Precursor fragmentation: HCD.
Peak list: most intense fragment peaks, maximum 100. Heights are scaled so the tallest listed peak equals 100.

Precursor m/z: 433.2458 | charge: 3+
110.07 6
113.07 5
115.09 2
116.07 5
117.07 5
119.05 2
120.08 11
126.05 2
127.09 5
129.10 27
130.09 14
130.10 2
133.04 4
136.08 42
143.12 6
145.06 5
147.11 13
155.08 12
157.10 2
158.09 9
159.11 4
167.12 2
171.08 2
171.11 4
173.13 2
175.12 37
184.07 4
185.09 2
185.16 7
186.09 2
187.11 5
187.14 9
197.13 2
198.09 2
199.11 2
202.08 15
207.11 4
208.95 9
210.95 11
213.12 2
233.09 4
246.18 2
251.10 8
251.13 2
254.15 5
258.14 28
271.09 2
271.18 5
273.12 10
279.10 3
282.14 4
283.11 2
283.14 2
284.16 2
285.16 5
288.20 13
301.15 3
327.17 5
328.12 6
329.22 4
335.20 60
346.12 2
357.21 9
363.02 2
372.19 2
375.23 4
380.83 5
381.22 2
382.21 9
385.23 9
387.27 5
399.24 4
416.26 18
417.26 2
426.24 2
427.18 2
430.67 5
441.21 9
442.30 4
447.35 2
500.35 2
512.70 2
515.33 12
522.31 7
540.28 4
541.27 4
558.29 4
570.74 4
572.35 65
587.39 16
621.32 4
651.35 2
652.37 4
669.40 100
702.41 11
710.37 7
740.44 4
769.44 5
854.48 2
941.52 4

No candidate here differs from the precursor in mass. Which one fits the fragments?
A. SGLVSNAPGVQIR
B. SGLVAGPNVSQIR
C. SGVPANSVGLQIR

Best fit: A

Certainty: very high, 99%
Annotated peaks: 669.40 [y6]; 572.35 [y5]; 335.20 [y6^2]; 175.12 [y1]; 258.14 [b3]; 129.10 [int. GV-28]; 416.26 [y3]; 202.08 [int. SN]; 288.20 [y2]; 155.08 [int. PG]; 515.33 [y4]; 273.12 [int. SNA]; 382.21 [int. PGVQ]; 385.23 [y11^3]; 357.21 [b4]; 158.09 [y1-17]; 143.12 [int. GL-28]; 271.18 [y2-17]; 187.11 [int. VS]; 145.06 [b2]; 117.07 [a2]; 127.09 [int. PG-28]; 254.15 [int. PGV]; 285.16 [int. GVQ]; 159.11 [int. VS-28]; 184.07 [int. SN-18]; 399.24 [y3-17]; 329.22 [a4]; 740.44 [y7]; 941.52 [y9]; 171.11 [int. GL]; 558.29 [b6]; 540.28 [b6-18]; 301.15 [int. VSN]; 157.10 [int. GV]; 854.48 [y8]; 372.19 [int. VSNA]; 426.24 [b5-18]; 283.14 [int. NAP]; 186.09 [int. NA]